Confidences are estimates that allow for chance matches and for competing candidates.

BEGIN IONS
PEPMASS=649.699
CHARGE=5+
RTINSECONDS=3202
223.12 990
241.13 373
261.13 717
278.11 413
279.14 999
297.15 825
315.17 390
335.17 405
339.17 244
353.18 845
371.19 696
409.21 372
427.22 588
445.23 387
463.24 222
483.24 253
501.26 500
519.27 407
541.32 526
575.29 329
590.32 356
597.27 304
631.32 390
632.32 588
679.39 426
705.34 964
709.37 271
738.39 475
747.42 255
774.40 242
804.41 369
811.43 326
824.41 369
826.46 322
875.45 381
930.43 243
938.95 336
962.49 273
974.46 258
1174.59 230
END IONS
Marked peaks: {"y_6": 738.39, "y_12^2": 709.37, "y_14^2 +TE": 824.41, "y_16^2 +ND": 938.95, "y_17^2 +A": 974.46, "b_5": 597.27, "y_16-NH3^2": 930.43}
Ranking:
* GYYNVFFENYANDTESNVHNKPEEVHK (about even)
Neutral mass: 3243.459 Da

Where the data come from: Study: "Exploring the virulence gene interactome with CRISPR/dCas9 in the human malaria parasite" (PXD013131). Sampled organism(s): Plasmodium falciparum 3D7. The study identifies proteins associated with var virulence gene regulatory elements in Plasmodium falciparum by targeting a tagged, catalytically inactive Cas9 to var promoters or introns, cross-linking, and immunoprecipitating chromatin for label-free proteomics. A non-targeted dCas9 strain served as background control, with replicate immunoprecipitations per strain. Recorded for this sample: strain: 3D7. Proteolysis: trypsin. Setup: Q Exactive HF-X, HCD.